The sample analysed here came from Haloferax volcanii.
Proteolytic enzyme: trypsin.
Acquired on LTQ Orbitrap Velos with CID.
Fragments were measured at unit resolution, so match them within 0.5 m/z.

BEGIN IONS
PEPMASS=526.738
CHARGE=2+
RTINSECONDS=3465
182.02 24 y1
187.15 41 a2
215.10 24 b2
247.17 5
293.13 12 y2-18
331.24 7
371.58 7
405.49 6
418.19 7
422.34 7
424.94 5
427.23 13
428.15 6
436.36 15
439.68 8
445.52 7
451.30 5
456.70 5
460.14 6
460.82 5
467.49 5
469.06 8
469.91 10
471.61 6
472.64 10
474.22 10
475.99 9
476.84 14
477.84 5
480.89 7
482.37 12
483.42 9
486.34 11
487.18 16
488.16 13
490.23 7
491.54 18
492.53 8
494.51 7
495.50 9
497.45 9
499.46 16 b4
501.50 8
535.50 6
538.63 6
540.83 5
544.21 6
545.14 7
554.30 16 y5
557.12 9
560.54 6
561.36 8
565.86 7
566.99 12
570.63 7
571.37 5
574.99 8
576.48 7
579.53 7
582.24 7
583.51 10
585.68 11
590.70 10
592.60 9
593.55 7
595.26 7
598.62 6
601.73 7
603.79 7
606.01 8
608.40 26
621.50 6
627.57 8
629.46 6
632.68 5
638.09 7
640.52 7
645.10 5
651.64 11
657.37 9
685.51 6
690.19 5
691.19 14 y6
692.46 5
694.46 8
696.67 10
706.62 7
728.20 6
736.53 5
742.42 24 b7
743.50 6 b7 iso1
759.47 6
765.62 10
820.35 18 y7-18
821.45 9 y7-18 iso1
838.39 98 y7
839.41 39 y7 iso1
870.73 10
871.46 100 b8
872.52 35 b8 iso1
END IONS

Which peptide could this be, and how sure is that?
1) TLFHAGDEY: 99%

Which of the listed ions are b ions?
b2, b4, b7 and b8.

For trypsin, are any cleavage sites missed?
It has none.

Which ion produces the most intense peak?
Assignment for m/z 871.46: b8, i.e. the first 8 residues (TLFHAGDE), charge 1+.

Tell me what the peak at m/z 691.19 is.
m/z 691.19 is identified as y6, representing the last 6 residues (HAGDEY), charge 1+.